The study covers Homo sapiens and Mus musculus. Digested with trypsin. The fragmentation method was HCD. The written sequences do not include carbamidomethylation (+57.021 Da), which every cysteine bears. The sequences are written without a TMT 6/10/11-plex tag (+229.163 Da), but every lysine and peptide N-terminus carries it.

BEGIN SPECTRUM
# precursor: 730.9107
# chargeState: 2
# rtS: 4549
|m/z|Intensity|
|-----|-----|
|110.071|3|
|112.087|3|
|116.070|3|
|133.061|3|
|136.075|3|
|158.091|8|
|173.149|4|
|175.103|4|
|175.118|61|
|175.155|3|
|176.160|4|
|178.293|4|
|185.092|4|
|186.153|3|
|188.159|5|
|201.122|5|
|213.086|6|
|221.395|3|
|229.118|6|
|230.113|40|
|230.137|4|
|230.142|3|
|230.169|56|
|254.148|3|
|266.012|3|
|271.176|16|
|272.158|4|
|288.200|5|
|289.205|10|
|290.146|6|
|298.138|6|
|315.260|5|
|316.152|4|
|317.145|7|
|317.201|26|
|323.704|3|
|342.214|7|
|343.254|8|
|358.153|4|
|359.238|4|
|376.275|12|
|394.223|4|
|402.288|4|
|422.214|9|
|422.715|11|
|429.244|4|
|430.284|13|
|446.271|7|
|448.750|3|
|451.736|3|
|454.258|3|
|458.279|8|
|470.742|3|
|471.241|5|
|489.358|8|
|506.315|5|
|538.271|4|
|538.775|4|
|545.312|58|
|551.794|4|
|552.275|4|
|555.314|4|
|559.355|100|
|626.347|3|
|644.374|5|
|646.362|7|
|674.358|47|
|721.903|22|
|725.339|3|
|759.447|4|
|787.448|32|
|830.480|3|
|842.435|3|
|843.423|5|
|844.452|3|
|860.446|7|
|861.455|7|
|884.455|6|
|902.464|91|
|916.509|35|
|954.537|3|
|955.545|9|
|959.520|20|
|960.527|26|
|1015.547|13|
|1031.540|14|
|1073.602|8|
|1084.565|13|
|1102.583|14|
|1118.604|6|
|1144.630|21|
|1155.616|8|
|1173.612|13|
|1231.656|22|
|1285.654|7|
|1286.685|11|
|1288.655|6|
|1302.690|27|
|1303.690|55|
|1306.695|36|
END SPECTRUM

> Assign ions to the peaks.
175.118 (y1 +R); 288.200 (y2 +L); 359.238 (y3 +A); 446.271 (y4 +S); 559.355 (y5 +L); 916.509 (y8 +EID); 1031.540 (y9 +D); 1144.630 (y10 +L); 317.201 (b1 +S); 430.284 (b2 +L); 545.312 (b3 +D); 674.358 (b4 +E); 787.448 (b5 +I); 902.464 (b6 +D); 1015.547 (b7 +L); 1102.583 (b8 +S); 1173.612 (b9 +A); 1286.685 (b10 +L); 158.091 (y1-NH3); 271.176 (y2-NH3); 342.214 (y3-NH3); 429.244 (y4-NH3); 884.455 (b6-H2O); 1084.565 (b8-H2O); 1155.616 (b9-H2O); 289.205 (a1); 402.288 (a2); 646.362 (a4); 759.447 (a5); 721.903 (precursor-H2O 2+); 201.122 (internal-LS); 229.118 (internal-LD); 254.148 (internal-LSA-H2O); 272.158 (internal-LSA); 298.138 (internal-DLS-H2O); 316.152 (internal-DLS); 471.241 (internal-LDEI); 112.087 (imm. R-NH3); 230.169 (tag ion)

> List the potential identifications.
SLDEIDLSALR
Reliability: very strong

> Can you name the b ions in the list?
b1, b2, b3, b4, b5, b6, b7, b8, b9 and b10.

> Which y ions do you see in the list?
y1, y2, y3, y4, y5, y8, y9 and y10.

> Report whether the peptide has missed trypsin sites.
It has none.